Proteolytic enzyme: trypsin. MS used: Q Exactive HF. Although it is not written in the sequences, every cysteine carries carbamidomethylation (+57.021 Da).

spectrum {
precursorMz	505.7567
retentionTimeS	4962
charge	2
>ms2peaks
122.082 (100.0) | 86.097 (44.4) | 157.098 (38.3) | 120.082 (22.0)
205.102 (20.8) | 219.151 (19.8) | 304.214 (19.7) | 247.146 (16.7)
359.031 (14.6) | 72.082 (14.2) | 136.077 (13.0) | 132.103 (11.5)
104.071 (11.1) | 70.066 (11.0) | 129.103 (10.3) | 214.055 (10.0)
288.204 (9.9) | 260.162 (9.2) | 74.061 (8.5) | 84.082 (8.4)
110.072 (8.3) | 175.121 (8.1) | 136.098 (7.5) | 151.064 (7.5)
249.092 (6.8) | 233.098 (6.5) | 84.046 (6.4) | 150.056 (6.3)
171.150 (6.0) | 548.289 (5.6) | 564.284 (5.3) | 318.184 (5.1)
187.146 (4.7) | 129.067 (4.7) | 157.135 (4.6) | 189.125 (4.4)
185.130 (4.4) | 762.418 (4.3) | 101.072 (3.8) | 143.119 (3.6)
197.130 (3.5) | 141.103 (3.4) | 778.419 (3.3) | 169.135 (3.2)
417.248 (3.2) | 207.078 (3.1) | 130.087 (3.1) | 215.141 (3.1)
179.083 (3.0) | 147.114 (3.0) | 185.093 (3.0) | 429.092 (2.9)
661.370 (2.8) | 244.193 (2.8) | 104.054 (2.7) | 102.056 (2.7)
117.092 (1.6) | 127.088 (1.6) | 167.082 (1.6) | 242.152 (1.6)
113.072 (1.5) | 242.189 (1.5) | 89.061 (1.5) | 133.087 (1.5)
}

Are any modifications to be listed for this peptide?
Yes. The peptide carries the following: oxidation on M2.

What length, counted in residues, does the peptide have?
The peptide has 8 residues.

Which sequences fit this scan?
* TM[+15.9949]TLMEIR (0.85)
* TMTLM[+15.9949]EIR (0.10)

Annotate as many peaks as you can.
74.06: a1+
84.05: imm E-H2O
86.10: imm L/I
102.06: imm E
104.05: imm M
175.12: y1+
185.09: b2-CH4SO+
249.09: b2+
288.20: y2+
417.25: y3+
548.29: y4+
661.37: y5+
762.42: y6+

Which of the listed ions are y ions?
y1, y2, y3, y4, y5 and y6.

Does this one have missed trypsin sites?
None present.